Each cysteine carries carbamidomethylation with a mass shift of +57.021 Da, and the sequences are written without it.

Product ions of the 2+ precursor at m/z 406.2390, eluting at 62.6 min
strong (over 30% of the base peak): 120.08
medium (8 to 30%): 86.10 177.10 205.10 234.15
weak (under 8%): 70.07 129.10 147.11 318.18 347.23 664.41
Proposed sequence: FGFIISK
Certainty: 0.99
Mods: none
Elemental formula: C41H62N8O9
Calculated monoisotopic mass: 810.4640 Da
Matched intensity: 99%
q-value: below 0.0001
Ion assignments: y1 147.11, y2 234.15, y3 347.23, y6 664.41, b2 205.10, y1-H2O 129.10, a2 177.10, GFI internal 318.18, imm. L/I 86.10, imm. F 120.08

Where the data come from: The biological material was derived from Microbacterium sp. Digestion was done with trypsin. The spectra were recorded on Q Exactive HF.